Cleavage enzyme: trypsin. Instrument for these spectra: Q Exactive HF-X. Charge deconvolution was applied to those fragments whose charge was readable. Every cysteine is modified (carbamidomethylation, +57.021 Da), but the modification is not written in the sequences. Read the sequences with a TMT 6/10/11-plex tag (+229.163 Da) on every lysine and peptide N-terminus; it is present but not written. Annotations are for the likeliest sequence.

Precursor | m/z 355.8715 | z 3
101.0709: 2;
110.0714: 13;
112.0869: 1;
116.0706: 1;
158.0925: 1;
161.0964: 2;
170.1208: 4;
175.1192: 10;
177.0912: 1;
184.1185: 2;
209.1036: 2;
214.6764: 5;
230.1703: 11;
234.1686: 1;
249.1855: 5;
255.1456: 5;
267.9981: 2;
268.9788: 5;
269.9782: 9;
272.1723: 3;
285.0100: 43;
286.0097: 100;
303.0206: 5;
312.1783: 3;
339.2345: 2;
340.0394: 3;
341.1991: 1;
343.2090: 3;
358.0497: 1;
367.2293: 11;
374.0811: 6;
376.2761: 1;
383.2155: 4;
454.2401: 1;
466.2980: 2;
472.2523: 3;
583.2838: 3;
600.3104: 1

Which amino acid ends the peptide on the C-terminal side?
R (arginine).

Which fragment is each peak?
ion	m/z
y1	175.1192
y2	272.1723
y3	343.2090
y4	472.2523
y5	600.3104
b1	367.2293
b1++	184.1185
b2	466.2980
y1-NH3	158.0925
y2-NH3	255.1456
y4-H2O	454.2401
y5-NH3	583.2838
a1	339.2345
immonium Q	101.0709
immonium H	110.0714
immonium R-NH3	112.0869
cleaved tag	230.1703

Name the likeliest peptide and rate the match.
HVQEAPR
Probability: 99%